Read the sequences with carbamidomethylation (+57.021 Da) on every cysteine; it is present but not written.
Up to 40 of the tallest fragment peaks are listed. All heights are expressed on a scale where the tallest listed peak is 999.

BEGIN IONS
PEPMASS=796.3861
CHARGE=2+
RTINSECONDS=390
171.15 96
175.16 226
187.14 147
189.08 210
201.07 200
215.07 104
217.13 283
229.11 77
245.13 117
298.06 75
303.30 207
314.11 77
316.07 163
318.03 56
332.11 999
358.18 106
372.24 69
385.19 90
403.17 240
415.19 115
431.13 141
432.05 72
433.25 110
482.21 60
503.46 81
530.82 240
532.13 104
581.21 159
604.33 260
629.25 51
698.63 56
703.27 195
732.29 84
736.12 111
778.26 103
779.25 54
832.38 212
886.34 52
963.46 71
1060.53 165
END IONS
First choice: SEDVTPMEVTAEKR 0.99
Mods: none
Theoretical neutral mass: 1590.7559 Da
Intensity explained: 69%
Cleavages seen: 11 of 13
Annotated peaks: 175.16 y1; 189.08 a2; 217.13 b2; 303.30 y2; 314.11 b3-H2O; 332.11 b3; 403.17 a4; 415.19 y3-NH3; 431.13 b4; 482.21 y8^2; 503.46 y4; 530.82 y9^2; 532.13 b5; 581.21 y10^2; 604.33 y5; 629.25 b6; 703.27 y6; 732.29 a7; 832.38 y7; 963.46 y8; 1060.53 y9

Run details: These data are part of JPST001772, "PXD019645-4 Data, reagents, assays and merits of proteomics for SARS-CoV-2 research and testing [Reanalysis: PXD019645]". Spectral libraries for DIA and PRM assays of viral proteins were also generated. Digestion of the proteins employed trypsin. Run on Orbitrap Fusion Lumos. The fragment scans are low resolution (about ±0.5 m/z).